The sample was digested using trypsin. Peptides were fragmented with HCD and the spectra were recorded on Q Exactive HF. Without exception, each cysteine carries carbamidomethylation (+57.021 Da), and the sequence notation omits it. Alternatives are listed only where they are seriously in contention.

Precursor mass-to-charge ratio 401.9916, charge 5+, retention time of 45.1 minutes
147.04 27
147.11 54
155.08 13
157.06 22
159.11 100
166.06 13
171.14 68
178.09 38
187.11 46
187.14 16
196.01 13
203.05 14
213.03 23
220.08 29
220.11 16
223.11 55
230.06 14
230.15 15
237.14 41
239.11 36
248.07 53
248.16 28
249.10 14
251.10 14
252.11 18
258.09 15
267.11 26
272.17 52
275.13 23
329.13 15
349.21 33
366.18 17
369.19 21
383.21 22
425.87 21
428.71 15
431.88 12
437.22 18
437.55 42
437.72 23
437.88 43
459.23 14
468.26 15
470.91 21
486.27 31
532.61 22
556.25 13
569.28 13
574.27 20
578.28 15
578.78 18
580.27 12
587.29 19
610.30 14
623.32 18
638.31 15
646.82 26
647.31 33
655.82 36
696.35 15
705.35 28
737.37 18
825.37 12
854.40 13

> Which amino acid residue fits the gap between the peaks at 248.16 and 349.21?
Peak-to-peak difference 101.05; matches threonine (T), residue mass 101.05.

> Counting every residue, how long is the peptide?
Residue count: 17.

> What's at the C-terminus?
Lysine (K)

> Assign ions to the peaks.
223.11 a2+, 147.11 y1+, 437.88 y11+++ isotope, 437.55 y11+++, 655.82 y11++, 647.31 y11-NH3++, 349.21 y3+, 486.27 y4+, 248.16 y2+, 705.35 y12++, 646.82 y11-H2O++, 437.72 y7++, 532.61 y14+++, 369.19 y6++, 587.29 y10++, 437.22 HEGL internal, 578.78 y10-NH3++, 623.32 y5+, 737.37 y6+, 366.18 VHE internal, 578.28 y10-H2O++, 696.35 y12-H2O++, 428.71 y7-H2O++, 468.26 y4-H2O+, 230.15 y2-H2O+, 251.10 b2+

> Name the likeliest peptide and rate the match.
YSCSVVHEGLHNHHTTK - 0.99

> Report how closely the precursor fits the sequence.
Calculated m/z 401.9918 implies an error of -0.4 ppm.

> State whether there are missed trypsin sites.
It has none.

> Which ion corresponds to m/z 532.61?
m/z 532.61 is y14+++: the last 14 residues (SVVHEGLHNHHTTK), charge 3+.

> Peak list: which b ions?
b2.